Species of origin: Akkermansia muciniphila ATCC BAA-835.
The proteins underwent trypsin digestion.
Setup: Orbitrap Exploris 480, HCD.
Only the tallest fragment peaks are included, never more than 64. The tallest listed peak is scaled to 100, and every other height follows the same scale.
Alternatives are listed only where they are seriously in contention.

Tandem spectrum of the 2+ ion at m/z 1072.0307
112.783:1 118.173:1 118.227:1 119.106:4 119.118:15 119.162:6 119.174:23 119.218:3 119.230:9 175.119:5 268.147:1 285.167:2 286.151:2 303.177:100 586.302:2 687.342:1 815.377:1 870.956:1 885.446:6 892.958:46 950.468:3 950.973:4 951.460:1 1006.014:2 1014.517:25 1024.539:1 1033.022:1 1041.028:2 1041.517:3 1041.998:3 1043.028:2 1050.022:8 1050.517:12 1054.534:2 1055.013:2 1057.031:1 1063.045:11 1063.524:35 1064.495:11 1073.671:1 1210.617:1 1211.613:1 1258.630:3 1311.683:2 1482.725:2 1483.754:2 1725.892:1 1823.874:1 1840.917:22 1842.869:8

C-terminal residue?
Arginine, i.e. R.

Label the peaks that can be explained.
y2 303.177; y16++ 892.958; parent-NH3++ 1063.524; y18++ 1014.517; b17 1840.917; parent-H2O++ 1063.045; y8 885.446; y1 175.119; y17++ iso1 950.973; y17++ 950.468; b11 1258.630; y2-NH3 286.151; y5 586.302; y12-NH3 1311.683; y18-NH3++ 1006.014; y2-H2O 285.167; b7 815.377; b17-NH3 1823.874; y11-NH3 iso1 1211.613; y11-NH3 1210.617; y6 687.342

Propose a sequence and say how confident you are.
- DKDGNWVTSVRPTTPADQR (almost certain)

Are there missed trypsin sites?
No cut occurred after K2, so the count is 1.

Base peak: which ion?
m/z 303.177 is due to y2, that is, the last 2 residues (QR), charge 1+.